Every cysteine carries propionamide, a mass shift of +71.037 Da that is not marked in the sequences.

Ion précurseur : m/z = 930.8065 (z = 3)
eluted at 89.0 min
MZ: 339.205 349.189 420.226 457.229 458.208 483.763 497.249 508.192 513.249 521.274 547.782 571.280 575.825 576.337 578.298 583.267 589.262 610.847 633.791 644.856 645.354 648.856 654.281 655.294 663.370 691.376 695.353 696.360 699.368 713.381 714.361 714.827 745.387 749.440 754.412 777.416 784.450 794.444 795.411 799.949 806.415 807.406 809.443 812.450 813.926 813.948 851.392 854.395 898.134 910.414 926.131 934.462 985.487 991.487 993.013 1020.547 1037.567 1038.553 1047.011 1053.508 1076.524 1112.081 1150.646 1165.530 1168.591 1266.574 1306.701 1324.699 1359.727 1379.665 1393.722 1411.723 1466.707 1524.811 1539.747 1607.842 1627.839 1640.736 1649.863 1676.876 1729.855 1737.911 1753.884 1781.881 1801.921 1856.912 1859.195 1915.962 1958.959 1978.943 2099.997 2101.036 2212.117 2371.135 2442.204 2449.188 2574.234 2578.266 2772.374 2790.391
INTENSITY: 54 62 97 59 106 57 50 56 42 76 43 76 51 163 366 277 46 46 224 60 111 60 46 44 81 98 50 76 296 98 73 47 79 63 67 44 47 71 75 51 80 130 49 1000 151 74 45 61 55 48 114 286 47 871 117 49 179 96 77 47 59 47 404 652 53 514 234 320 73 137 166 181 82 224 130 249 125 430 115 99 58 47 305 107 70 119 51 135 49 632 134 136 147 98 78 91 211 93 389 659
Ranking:
1. VLEDNKLPGAICSLTCGGADIGTAMAK - very high
Mods: only the fixed ones; Error: +7.7 ppm; Intensity explained: 67%; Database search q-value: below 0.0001; Organism: Homo sapiens; Neutral mass: 2789.398 Da; Order not shown by the fragments: V1-L2, P8-G9, G18-A19, M25-K27
Fragment matches: y3 (349.189), y4 (420.226), b4 (457.229), b9++ (483.763), int(PGAIC) (513.249), y5 (521.274), b5 (571.280), b11++ (575.825), y6 (578.298), y12++ (583.267), y13++ (633.791), y7 (691.376), b6 (699.368), a7 (784.450), b7-H2O (794.444), b7-NH3 (795.411), y8 (806.415), b7 (812.450), y10 (934.462), y11 (991.487), b19++ (993.013), b10-NH3 (1020.547), b10 (1037.567), b11 (1150.646), y12 (1165.530), y13 (1266.574), b12-H2O (1306.701), b12 (1324.699), y14 (1379.665), b13-H2O (1393.722), b13 (1411.723), y15 (1466.707), b14 (1524.811), b15-H2O (1607.842), y16 (1640.736), b16-H2O (1781.881), b17 (1856.912), y20 (1978.943), b20 (2099.997), b23 (2371.135), b24 (2442.204), y24 (2449.188), y25 (2578.266), precursor (2790.391)

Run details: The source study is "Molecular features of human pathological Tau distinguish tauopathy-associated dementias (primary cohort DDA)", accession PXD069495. Source organism: Homo sapiens. Sample conditions: material: cerebral cortex; clinical group: Alzheimer disease; extract: sarkosyl-insoluble fraction. Digestion: trypsin. Run on timsTOF Pro.